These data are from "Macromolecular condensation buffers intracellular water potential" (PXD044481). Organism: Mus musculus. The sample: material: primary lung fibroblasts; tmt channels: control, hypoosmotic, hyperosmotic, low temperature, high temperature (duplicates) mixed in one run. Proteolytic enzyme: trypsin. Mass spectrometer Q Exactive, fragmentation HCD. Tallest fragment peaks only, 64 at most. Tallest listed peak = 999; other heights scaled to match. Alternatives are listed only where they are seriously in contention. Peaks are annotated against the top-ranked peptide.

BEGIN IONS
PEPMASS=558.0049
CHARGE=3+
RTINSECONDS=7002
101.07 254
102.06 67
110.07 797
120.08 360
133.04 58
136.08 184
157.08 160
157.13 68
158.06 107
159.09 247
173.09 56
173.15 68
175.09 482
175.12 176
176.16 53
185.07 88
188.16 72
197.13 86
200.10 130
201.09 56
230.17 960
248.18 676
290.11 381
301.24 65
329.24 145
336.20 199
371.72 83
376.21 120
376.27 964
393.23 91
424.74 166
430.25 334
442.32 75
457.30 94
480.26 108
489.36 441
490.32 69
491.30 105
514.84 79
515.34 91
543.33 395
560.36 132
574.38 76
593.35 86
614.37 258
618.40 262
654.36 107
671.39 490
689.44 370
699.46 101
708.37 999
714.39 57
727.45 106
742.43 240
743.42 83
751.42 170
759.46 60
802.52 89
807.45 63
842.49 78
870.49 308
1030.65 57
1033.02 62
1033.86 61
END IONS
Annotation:
376.27 y1
489.36 y2
618.40 y3
689.44 y4
802.52 y5
430.25 b2
543.33 b3
671.39 b4
742.43 b5
870.49 b6
654.36 b4-NH3
515.34 a3
842.49 a6
101.07 Q immonium
102.06 E immonium
230.17 intact tag
Interpretation: [TMT6plex]-AELQAQIAELK[TMT6plex] - 99%
Formula: C69[13C]8H132N16[15N]2O22; Error: -2.6 ppm; Explained intensity: 40%; Cleavages seen: 9 of 10; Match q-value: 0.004; Protein: Myosin-9 (Myh9, Q8VDD5); Taxon: Mus musculus; Measured neutral mass: 1670.993 Da; Peptide ends: one end was not made by the enzyme